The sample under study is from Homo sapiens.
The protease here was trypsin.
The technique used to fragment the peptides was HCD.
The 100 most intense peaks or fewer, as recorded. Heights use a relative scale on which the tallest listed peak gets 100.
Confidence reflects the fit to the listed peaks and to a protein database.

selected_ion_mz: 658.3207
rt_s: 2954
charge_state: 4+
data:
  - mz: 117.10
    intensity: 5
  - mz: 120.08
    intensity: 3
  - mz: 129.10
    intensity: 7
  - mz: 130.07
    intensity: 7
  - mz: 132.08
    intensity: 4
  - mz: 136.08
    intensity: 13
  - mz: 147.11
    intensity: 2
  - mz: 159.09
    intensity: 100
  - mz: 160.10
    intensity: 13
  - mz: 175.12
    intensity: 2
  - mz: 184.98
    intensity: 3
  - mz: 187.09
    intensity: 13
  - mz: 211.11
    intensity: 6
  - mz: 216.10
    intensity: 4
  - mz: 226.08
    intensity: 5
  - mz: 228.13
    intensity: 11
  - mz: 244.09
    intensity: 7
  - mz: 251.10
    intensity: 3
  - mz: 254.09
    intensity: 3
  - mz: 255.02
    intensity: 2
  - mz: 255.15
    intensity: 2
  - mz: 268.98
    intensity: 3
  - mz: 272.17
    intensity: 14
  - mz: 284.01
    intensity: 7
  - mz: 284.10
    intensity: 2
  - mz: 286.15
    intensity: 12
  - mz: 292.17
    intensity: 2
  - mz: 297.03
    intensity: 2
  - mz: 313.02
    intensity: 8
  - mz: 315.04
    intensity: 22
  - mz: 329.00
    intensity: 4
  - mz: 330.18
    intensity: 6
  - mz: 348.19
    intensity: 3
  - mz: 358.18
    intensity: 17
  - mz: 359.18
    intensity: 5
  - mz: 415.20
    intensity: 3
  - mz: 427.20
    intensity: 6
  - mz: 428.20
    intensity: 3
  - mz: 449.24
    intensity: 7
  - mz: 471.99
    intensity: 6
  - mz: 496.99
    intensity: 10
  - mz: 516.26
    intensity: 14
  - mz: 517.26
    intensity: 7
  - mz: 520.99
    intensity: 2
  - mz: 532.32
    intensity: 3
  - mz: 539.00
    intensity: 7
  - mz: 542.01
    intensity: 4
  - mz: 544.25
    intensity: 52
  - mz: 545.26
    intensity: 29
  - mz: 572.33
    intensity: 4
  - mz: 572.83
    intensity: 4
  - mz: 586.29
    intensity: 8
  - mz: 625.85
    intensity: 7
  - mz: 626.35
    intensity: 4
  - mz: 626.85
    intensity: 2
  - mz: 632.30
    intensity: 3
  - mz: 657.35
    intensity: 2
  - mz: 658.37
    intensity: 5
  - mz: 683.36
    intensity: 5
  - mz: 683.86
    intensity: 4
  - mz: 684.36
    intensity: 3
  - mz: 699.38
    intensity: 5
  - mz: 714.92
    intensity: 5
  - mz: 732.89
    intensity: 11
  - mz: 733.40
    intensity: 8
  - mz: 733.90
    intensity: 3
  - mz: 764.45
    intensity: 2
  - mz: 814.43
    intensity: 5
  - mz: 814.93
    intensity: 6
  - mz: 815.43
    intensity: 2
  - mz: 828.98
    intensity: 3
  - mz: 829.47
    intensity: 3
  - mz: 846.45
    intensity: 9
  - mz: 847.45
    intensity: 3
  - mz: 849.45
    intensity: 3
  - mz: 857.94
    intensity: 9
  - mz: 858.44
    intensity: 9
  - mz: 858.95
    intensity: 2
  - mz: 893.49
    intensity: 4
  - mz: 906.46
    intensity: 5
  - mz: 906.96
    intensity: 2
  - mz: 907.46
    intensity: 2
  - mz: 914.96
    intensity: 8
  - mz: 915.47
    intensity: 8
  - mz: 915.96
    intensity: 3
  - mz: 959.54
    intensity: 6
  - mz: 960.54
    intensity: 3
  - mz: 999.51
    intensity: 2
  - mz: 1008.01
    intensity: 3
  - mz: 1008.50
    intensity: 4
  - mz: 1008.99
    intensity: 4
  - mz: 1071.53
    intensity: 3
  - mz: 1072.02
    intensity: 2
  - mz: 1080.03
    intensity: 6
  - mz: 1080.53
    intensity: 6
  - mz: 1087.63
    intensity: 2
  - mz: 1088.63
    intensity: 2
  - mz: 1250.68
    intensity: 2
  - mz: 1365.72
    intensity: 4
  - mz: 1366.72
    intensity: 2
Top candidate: VQNEGSWNSYVDYKIFLHTNSK with an M+1 precursor
Match probability: 0.85
Close rivals: VQN(deam)EGSWNSYVDYKIFLHTNSK (0.05)
A deamidated peptide is hard to tell from a heavier isotope of the unmodified one.
Theoretical neutral mass: 2628.2609 Da | Intensity explained: 53% | Species: Homo sapiens | Neutral mass: 2629.254 Da (M+1 peak) | Residues the ladder does not order: V1-Q2, N3-E4, G5-S6, N20-S21
Interpreted peaks under the best match:
imm(W) 159.09
imm(W) 13C 160.10
imm(Y) 136.08
b2 228.13
y12 2+ 732.89
y14 2+ 13C 858.44
y7 846.45
y14 2+ 857.94
y15 2+ 914.96
y5 586.29
y12 2+ 13C 733.40
y15 2+ 13C 915.47
y1-H2O 129.10
int. NE 244.09
y4 449.24
y10 2+ 625.85
y3-H2O 330.18
y8 959.54
y13 2+ 13C 814.93
b2-NH3 211.11
y18 2+ 13C 1080.53
y18 2+ 1080.03
y6 699.38
y13 2+ 814.43
y15-NH3 2+ 906.46
y11 2+ 683.36
int. NE-H2O 226.08
int. TN 216.10
y10 2+ 13C 626.35
y11 2+ 13C 683.86
y16 2+ 13C 1008.50
y11 1365.72
y8 13C 960.54
y15 2+ 13C2 915.96
y7 13C 847.45
y18-NH3 2+ 1071.53
y12 2+ 13C2 733.90
y16 2+ 1008.01
imm(F) 120.08
int. SY 251.10
y11 2+ 13C2 684.36
y3 348.19
y9 1087.63
y15-NH3 2+ 13C2 907.46
y18-NH3 2+ 13C 1072.02
int. YK 292.17
y11 13C 1366.72
y1 147.11
y10 1250.68
y15-NH3 2+ 13C 906.96
y9 13C 1088.63
y13 2+ 13C2 815.43
y10 2+ 13C2 626.85